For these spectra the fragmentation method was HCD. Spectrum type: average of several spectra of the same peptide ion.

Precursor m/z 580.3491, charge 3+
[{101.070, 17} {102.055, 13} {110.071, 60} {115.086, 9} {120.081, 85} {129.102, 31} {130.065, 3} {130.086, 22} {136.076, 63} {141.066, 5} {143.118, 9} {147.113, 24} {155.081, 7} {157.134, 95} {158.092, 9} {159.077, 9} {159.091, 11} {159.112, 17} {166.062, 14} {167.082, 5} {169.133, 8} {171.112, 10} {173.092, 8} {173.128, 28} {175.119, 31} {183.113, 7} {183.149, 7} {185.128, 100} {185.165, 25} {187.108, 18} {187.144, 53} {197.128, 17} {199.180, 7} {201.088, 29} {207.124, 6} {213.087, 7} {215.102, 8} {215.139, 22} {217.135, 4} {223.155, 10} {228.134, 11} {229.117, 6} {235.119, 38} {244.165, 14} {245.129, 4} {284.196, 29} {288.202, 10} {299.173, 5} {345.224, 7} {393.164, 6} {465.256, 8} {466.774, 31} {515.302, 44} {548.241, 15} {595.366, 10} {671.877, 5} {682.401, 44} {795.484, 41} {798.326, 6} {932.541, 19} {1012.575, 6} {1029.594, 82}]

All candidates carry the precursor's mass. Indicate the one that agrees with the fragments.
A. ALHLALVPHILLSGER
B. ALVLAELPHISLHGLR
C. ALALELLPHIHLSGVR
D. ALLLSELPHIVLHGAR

Answer: B (ALVLAELPHISLHGLR).

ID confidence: 0.99
Matched peaks:
175.119 y1
288.202 y2
345.224 y3
595.366 y5
682.401 y6
795.484 y7
932.541 y8
466.774 y8^2+
1029.594 y9
515.302 y9^2+
671.877 y12^2+
185.128 b2
284.196 b3
158.092 y1-NH3
465.256 y4-NH3
1012.575 y9-NH3
157.134 a2
143.118 internal-GL-CO
171.112 internal-GL
173.092 internal-AE-CO
201.088 internal-AE
207.124 internal-PH-CO
235.119 internal-PH
102.055 E immonium
110.071 H immonium